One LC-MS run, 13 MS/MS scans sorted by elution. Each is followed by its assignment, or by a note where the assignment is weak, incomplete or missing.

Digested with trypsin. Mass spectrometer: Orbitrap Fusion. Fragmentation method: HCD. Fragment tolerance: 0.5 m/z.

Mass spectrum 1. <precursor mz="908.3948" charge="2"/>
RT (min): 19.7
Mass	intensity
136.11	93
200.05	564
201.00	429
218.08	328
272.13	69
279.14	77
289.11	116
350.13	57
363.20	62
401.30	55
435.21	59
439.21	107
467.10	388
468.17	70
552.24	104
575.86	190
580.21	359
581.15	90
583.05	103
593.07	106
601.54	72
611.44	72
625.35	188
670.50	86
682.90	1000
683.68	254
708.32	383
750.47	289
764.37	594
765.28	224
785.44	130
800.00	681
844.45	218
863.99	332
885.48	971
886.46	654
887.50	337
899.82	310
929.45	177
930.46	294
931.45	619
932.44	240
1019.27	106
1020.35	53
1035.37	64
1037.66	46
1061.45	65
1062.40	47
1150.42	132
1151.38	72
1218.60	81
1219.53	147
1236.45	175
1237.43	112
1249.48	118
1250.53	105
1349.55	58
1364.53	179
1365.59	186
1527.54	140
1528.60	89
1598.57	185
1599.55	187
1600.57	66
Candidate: AEEHISSSHGDVDYAQA
Reliability: 99%
Not ruled out: -
Monoisotopic mass: 1814.7707 Da
Assigned peaks:
m/z 682.90: b13^2
m/z 800.00: b15^2
m/z 764.37: b14^2
m/z 200.05: y2-H2O
m/z 467.10: b4
m/z 580.21: b5
m/z 863.99: b16^2 or y16-H2O^2
m/z 218.08: y2
m/z 625.35: b12^2
m/z 1599.55: b15 M+1
m/z 1365.59: b13 M+1
m/z 1598.57: b15
m/z 1364.53: b13
m/z 1236.45: y12
m/z 1219.53: y12-NH3
m/z 1527.54: b14
m/z 1150.42: b11
m/z 1249.48: b12
m/z 289.11: y3
m/z 1237.43: y12 M+1
m/z 439.21: a4
m/z 1250.53: b12 M+1
m/z 552.24: a5
m/z 136.11: Y immonium
m/z 581.15: b5 M+1
m/z 1528.60: b14 M+1
m/z 1151.38: b11 M+1
m/z 468.17: b4 M+1
m/z 272.13: y3-NH3
m/z 1035.37: b10
m/z 435.21: y4-NH3
m/z 1349.55: y13

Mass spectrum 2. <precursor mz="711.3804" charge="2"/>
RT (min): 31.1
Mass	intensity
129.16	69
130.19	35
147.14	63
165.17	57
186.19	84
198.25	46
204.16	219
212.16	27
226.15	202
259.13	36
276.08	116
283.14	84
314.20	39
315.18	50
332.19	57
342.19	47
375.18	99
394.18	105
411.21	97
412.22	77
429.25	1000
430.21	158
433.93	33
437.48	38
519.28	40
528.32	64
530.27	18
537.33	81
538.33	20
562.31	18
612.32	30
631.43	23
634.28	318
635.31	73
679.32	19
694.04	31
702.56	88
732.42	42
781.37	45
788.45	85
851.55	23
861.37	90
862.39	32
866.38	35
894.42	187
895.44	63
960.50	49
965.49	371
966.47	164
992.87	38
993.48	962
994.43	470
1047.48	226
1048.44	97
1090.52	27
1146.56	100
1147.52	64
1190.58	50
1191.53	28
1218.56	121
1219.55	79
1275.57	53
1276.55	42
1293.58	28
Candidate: AGYARN(+0.98)FLVPQGK
Reliability: 99%
Not ruled out: -
Monoisotopic mass: 1420.7463 Da
Assigned peaks:
m/z 429.25: y4
m/z 993.48: b9
m/z 994.43: b9 M+1
m/z 965.49: a9
m/z 634.28: b6
m/z 204.16: y2
m/z 894.42: b8
m/z 430.21: y4 M+1
m/z 1218.56: b11
m/z 411.21: y4-H2O
m/z 702.56: p-H2O^2
m/z 788.45: y7
m/z 186.19: y2-H2O
m/z 1219.55: b11 M+1
m/z 635.31: b6 M+1
m/z 528.32: y5
m/z 895.44: b8 M+1
m/z 147.14: y1
m/z 332.19: y3
m/z 1275.57: b12
m/z 315.18: y3-NH3
m/z 1190.58: a11
m/z 781.37: b7
m/z 519.28: b5
m/z 314.20: y3-H2O
m/z 866.38: a8
m/z 1293.58: y11
m/z 1090.52: b10

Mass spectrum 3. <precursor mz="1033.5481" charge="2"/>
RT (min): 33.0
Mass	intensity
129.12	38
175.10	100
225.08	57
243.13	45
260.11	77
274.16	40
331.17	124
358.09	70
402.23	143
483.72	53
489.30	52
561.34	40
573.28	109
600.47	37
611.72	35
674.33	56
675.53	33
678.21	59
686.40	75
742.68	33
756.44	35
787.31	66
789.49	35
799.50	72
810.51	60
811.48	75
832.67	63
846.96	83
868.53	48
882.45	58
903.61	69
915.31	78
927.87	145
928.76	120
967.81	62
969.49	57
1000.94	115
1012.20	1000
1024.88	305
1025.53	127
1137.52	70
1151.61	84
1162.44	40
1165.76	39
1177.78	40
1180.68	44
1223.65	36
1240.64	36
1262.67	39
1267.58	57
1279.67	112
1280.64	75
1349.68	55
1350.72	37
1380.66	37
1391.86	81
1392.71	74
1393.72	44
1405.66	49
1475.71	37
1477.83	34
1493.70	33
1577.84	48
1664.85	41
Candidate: MQAASGQLQQSHLLK(+43.01)QVR
Reliability: 85%
Not ruled out: -
Monoisotopic mass: 2065.0851 Da
Assigned peaks:
m/z 1024.88: p-H2O^2
m/z 402.23: y3 or b4
m/z 331.17: b3
m/z 1279.67: y10
m/z 573.28: y4
m/z 175.10: y1
m/z 1151.61: y9
m/z 915.31: b9
m/z 260.11: b2
m/z 1280.64: y10 M+1
m/z 686.40: y5
m/z 799.50: y6
m/z 787.31: b8
m/z 1267.58: b12
m/z 674.33: b7
m/z 489.30: b5
m/z 868.53: y15^2
m/z 1577.84: y13
m/z 243.13: b2-NH3
m/z 274.16: y2
m/z 1262.67: y10-NH3
m/z 1475.71: b14-H2O
m/z 1380.66: b13
m/z 789.49: y13^2
m/z 1493.70: b14

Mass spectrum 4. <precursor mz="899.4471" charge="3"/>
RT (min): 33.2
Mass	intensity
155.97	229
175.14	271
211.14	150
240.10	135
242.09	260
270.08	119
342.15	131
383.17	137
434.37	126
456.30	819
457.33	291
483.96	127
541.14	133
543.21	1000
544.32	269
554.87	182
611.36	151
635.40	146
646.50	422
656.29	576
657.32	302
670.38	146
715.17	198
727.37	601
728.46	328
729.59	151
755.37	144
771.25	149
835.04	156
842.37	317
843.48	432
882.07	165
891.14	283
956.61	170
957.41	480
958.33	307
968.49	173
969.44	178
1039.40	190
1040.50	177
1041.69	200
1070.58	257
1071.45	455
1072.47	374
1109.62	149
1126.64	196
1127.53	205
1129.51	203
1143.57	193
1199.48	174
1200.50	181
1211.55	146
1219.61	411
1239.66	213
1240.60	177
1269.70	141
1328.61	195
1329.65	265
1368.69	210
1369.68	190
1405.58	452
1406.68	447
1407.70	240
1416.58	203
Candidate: ASTPAQRQQASLEEQN(+0.98)NDALSPAIR
Reliability: 35%
Not ruled out: ASTPAQRQQASLEEQNN(+0.98)DALSPAIR, 30%; ASTPAQRQQASLEEQ(+0.98)NNDALSPAIR, 20%
The doubt is over which residue is modified.
Assigned peaks under the best match:
m/z 543.21: y5
m/z 456.30: y4
m/z 727.37: y7
m/z 656.29: y6
m/z 1071.45: y10
m/z 1072.47: y10 M+1
m/z 728.46: y7 M+1
m/z 842.37: y8
m/z 657.32: y6 M+1
m/z 457.33: y4 M+1
m/z 175.14: y1
m/z 544.32: y5 M+1
m/z 242.09: b3-H2O
m/z 1239.66: b12
m/z 1368.69: b13
m/z 1328.61: y12
m/z 1039.40: b10
m/z 1369.68: b13 M+1
m/z 1240.60: b12 M+1
m/z 1199.48: y11
m/z 968.49: b9
m/z 611.36: b12-H2O^2
m/z 1269.70: y23^2
m/z 342.15: y3-NH3
m/z 270.08: y2-H2O

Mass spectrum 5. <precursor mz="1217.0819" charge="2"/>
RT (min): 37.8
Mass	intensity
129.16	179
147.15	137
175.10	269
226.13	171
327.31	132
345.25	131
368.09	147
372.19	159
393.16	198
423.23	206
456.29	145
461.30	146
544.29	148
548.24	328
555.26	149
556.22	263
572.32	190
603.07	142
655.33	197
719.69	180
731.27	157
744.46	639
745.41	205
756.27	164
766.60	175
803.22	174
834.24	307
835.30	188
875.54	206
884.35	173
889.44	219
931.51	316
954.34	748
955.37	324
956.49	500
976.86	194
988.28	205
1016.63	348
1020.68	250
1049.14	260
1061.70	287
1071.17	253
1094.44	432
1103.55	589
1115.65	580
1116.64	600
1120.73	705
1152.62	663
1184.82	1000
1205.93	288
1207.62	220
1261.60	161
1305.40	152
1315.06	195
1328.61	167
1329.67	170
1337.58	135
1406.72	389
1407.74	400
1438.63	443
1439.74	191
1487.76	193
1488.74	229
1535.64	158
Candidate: KGSVTVFDSQGNAHDM(+15.99)SVYFVK via the M+1 peak
Reliability: 95%
Not ruled out: -
Monoisotopic mass: 2431.1478 Da
Assigned peaks:
m/z 1152.62: y21^2
m/z 834.24: b8
m/z 556.22: y4
m/z 1049.14: b10
m/z 1207.62: p-H2O^2
m/z 889.44: y7
m/z 393.16: y3
m/z 655.33: y5
m/z 572.32: b6
m/z 835.30: b8 M+1
m/z 756.27: y13^2
m/z 372.19: b4
m/z 555.26: b6-NH3
m/z 544.29: a6
m/z 456.29: b5-NH3
m/z 147.15: y1

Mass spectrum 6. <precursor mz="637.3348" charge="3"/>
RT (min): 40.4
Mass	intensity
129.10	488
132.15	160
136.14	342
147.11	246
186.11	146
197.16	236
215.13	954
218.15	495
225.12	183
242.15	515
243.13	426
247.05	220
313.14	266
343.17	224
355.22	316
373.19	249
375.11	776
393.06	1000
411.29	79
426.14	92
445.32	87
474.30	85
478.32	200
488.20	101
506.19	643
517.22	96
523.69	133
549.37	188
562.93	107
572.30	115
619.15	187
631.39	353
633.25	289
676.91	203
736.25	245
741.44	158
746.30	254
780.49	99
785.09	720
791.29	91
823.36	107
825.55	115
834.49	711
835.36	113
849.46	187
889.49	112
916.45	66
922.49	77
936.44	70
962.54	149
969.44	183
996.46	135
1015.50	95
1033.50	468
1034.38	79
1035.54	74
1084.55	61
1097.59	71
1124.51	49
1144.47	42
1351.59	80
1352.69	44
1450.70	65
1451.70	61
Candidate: EIVSELDKHIIGQDN(+0.98)AK
Reliability: 85%
Not ruled out: EIVSELDKHIIGQ(+0.98)DNAK, 10%
The doubt is over which residue is modified.
Monoisotopic mass: 1908.9793 Da
Assigned peaks under the best match:
m/z 215.13: a2
m/z 785.09: y14^2
m/z 834.49: y15^2
m/z 218.15: y2
m/z 129.10: y1-H2O
m/z 1033.50: b9-H2O
m/z 631.39: p-H2O^3
m/z 633.25: y6
m/z 746.30: y7
m/z 147.11: y1
m/z 676.91: y12^2
m/z 225.12: b2-H2O
m/z 741.44: y13^2
m/z 996.46: y9
m/z 523.69: y14^3
m/z 825.55: y15-H2O^2
m/z 562.93: y10^2
m/z 780.49: b14-H2O^2
m/z 517.22: b9-H2O^2
m/z 411.29: b4-H2O
m/z 1034.38: b9-H2O M+1
m/z 1124.51: y10

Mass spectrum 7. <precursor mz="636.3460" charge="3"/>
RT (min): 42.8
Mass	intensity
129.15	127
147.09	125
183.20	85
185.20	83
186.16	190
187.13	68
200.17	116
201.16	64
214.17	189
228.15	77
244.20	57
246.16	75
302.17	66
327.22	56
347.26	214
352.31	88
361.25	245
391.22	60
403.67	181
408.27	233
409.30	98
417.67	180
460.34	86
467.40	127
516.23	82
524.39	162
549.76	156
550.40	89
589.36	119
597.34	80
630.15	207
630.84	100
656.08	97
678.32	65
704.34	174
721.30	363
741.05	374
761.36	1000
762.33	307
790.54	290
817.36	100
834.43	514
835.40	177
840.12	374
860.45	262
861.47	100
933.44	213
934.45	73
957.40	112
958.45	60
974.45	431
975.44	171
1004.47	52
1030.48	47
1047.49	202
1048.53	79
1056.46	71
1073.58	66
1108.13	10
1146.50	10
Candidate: none found

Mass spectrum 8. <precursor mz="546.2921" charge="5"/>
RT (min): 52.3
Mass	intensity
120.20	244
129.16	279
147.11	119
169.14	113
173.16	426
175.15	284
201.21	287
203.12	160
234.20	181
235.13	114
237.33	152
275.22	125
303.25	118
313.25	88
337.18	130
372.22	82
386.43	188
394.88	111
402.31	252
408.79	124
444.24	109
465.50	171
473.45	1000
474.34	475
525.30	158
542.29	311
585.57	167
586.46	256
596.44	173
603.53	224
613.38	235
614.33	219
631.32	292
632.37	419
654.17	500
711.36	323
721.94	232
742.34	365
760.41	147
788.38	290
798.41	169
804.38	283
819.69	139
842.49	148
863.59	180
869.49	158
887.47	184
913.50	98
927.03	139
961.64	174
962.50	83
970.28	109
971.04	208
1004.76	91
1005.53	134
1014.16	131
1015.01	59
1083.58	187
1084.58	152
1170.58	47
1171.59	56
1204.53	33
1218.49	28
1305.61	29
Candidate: ISN(+0.98)GEGVERVFQTHSPVVDSIAVKR via the M+2 peak
Reliability: 75%
Not ruled out: ISNGEGVERVFQ(+0.98)THSPVVDSIAVKR via the M+2 peak, 10%
Assigned peaks under the best match:
m/z 473.45: y4
m/z 654.17: y12^2
m/z 173.16: a2
m/z 742.34: y20^3
m/z 788.38: y7
m/z 201.21: b2
m/z 175.15: y1
m/z 804.38: y22^3
m/z 586.46: y5
m/z 402.31: y3
m/z 120.20: F immonium
m/z 1083.58: y10
m/z 887.47: y8
m/z 869.49: y8-H2O
m/z 237.33: y4^2
m/z 1084.58: y10 M+1
m/z 842.49: y15^2 or y23^3
m/z 303.25: y2
m/z 394.88: y7^2
m/z 970.28: y17^2
m/z 1171.59: b11-H2O
m/z 1170.58: y11

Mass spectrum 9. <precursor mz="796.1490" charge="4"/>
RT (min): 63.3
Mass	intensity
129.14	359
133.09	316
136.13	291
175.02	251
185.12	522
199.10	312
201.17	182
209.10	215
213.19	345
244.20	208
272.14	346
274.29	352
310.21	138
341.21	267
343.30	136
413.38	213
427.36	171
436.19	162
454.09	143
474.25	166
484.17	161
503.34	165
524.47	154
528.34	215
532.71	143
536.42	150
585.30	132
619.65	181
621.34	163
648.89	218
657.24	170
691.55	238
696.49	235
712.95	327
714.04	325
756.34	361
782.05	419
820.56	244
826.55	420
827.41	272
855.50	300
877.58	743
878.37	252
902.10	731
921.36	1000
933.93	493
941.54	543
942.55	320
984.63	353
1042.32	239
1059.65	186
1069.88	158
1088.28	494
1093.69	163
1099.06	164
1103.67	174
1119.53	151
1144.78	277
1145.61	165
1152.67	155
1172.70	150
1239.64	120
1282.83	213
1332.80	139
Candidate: KFAHSN(+0.98)GQLNDTLTEVADGTLRDLGHDVR via the M+1 peak
Reliability: 40%
Not ruled out: KFAHSNGQLNDTLTEVADGTLRDLGHDVR via the M+2 peak, 35%; KFAHSNGQLN(+0.98)DTLTEVADGTLRDLGHDVR via the M+1 peak, 10%
Either deamidation, or the instrument picked a heavier isotope.
Assigned peaks under the best match:
m/z 877.58: y16^2
m/z 933.93: y17^2
m/z 984.63: y18^2 or b9
m/z 274.29: y2
m/z 712.95: y13^2
m/z 175.02: y1
m/z 820.56: b15-H2O^2
m/z 1042.32: y19^2 or b20-H2O^2
m/z 696.49: y6
m/z 436.19: b8^2
m/z 484.17: b4

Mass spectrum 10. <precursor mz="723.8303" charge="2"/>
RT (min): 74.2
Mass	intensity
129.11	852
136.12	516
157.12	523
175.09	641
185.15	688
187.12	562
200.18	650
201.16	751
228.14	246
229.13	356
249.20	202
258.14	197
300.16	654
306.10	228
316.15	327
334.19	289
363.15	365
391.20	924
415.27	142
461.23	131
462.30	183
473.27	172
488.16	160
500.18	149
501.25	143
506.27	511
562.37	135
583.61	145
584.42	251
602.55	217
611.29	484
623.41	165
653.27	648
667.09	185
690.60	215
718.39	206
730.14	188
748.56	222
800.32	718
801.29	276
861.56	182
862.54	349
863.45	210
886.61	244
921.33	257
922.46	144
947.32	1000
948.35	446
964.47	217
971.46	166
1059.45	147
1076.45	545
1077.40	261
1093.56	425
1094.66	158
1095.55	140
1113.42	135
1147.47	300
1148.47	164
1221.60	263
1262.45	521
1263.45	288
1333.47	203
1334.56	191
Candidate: LADAEFFFN(+0.98)TDR
Reliability: 99%
Not ruled out: -
Monoisotopic mass: 1445.6463 Da
Assigned peaks:
m/z 947.32: y7
m/z 391.20: y3
m/z 800.32: y6
m/z 185.15: b2
m/z 300.16: b3
m/z 653.27: y5
m/z 175.09: y1
m/z 1076.45: y8
m/z 157.12: a2
m/z 1262.45: y10
m/z 506.27: y4
m/z 948.35: y7 M+1
m/z 1147.47: y9
m/z 1263.45: y10 M+1
m/z 801.29: y6 M+1
m/z 1077.40: y8 M+1
m/z 1333.47: y11
m/z 1334.56: y11 M+1
m/z 1148.47: y9 M+1
m/z 488.16: y4-H2O
m/z 500.18: b5
m/z 1059.45: y8-NH3

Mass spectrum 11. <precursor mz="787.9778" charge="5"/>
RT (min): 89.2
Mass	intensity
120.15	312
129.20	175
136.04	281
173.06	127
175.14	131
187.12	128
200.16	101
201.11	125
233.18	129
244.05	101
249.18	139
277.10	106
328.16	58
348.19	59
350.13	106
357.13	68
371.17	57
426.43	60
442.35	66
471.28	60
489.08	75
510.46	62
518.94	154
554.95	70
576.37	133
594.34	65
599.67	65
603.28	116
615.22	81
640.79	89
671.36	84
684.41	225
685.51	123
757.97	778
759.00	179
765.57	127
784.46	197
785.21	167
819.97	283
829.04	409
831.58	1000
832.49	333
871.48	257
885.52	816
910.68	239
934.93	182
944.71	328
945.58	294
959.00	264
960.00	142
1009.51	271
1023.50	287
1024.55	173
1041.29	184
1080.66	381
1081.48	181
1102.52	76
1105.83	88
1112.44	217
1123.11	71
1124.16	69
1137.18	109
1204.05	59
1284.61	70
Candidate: MM(+15.99)RPGEPPTREAAESLFENLFFSEDRYDLSAVGR via the M+2 peak
Reliability: 45%
Not ruled out: M(+15.99)MRPGEPPTREAAESLFENLFFSEDRYDLSAVGR via the M+2 peak, 35%; MMRP(+15.99)GEPPTREAAESLFENLFFSEDRYDLSAVGR via the M+2 peak, 5%
The doubt is over which residue is modified.
Assigned peaks under the best match:
m/z 831.58: y14^2
m/z 885.52: b16^2 or b23^3
m/z 757.97: y13^2
m/z 829.04: b15^2
m/z 1080.66: b19^2
m/z 120.15: F immonium
m/z 1023.50: b18^2
m/z 136.04: Y immonium
m/z 1009.51: y17^2
m/z 959.00: b17^2
m/z 684.41: y12^2
m/z 518.94: y9^2
m/z 576.37: y10^2 or b10-H2O^2
m/z 175.14: y1
m/z 1137.18: b20^2
m/z 640.79: y11^2 or b11-H2O^2
m/z 489.08: y5
m/z 471.28: y5-H2O

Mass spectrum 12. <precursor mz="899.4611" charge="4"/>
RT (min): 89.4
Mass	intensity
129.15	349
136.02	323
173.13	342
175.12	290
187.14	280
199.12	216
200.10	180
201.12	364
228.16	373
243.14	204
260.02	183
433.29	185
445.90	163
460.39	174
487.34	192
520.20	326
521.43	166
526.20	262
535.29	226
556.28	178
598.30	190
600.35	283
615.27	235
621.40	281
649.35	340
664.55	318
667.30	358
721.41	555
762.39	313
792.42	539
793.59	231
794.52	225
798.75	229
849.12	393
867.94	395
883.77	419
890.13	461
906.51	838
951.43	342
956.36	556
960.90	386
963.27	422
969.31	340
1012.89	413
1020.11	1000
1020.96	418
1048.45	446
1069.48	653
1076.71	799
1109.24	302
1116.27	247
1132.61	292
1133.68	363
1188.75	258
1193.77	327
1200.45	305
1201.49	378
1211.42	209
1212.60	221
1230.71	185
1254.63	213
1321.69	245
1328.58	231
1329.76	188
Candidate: SLIAGHM(+15.99)TEIMQLLNLDLADDSLMETPHRIAK via the M+2 peak
Reliability: 85%
Not ruled out: -
Monoisotopic mass: 3591.8099 Da
Assigned peaks:
m/z 1020.11: y18^2
m/z 906.51: y16^2
m/z 1076.71: y19^2
m/z 1069.48: b10
m/z 956.36: b9
m/z 721.41: y6
m/z 963.27: y17^2
m/z 849.12: y15^2
m/z 201.12: b2
m/z 129.15: y1-H2O
m/z 951.43: y8
m/z 173.13: a2
m/z 1200.45: b11
m/z 1321.69: b24^2
m/z 1328.58: b12
m/z 798.75: y21^3
m/z 535.29: b10^2
m/z 487.34: y4
m/z 598.30: y10^2
m/z 1329.76: b12 M+1

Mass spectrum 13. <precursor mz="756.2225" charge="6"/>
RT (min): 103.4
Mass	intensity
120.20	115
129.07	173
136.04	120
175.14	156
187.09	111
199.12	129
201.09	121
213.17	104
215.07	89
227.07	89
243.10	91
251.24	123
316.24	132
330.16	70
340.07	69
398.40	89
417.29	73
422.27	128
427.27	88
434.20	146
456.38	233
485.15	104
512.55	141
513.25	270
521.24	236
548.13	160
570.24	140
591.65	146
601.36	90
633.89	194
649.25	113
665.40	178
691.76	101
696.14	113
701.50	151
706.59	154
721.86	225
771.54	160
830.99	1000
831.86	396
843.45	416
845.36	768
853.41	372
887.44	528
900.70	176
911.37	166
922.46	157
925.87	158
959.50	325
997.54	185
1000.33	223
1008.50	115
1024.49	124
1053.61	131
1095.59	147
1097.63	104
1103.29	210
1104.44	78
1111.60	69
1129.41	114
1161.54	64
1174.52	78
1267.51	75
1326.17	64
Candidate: IRFTTSHPIEFTDDIIEVYRDTPELVSFLHLPVQSGSDR via the M+2 peak
Reliability: 99%
Not ruled out: -
Monoisotopic mass: 4529.2867 Da
Assigned peaks:
m/z 830.99: b14^2
m/z 845.36: y8
m/z 887.44: b15^2
m/z 843.45: b7
m/z 959.50: b24^3
m/z 521.24: y5
m/z 721.86: y13^2
m/z 665.40: b11^2
m/z 771.54: y14^2
m/z 922.46: b8-H2O
m/z 175.14: y1
m/z 1095.59: y10
m/z 434.20: y4
m/z 1053.61: b9
m/z 422.27: b7^2
m/z 136.04: Y immonium
m/z 1008.50: b17^2
m/z 120.20: F immonium
m/z 649.25: y6
m/z 601.36: b5-H2O
m/z 417.29: b3